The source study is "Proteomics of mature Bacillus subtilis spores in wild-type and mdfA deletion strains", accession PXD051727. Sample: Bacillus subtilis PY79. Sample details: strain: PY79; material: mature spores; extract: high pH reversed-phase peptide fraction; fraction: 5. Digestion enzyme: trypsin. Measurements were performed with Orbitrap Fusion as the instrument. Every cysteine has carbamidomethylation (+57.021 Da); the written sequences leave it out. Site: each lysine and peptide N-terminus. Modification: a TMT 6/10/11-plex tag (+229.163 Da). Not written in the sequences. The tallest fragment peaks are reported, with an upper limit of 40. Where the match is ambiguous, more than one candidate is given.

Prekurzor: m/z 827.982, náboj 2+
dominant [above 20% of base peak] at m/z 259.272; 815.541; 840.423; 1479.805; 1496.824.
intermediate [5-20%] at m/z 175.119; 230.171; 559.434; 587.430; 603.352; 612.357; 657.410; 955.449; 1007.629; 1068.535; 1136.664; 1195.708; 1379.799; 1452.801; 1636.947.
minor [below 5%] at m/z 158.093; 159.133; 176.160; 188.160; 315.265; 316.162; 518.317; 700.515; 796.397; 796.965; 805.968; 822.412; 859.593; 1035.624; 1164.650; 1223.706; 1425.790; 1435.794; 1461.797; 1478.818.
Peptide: KIDGYTSVGTR
Match confidence: high
Molecular formula: C67[13C]8H125N17[15N]2O22 | Intensity explained: 49% | Cleavages seen: 8 of 10 | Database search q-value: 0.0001 | Protein: Putative ABC transporter substrate-binding lipoprotein YhfQ (yhfQ, C0SP94) | Protein's organism: Bacillus subtilis | Neutral mass: 1653.949 Da | Residues whose order the peaks leave open: G4-Y5, V8-G9
Fragment matches: 158.09 -> y1-NH3+; 175.12 -> y1+; 230.17 -> whole tag; 316.16 -> y3-NH3+; 518.32 -> b5++; 559.43 -> a1+; 587.43 -> b1+; 603.35 -> b7-H2O++; 612.36 -> b7++; 700.52 -> b2+; 815.54 -> b3+; 822.41 -> y8-H2O+; 840.42 -> y8+; 955.45 -> y9+; 1007.63 -> a5+; 1035.62 -> b5+; 1068.54 -> y10+; 1136.66 -> b6+; 1195.71 -> a7+; 1223.71 -> b7+; 1379.80 -> b9+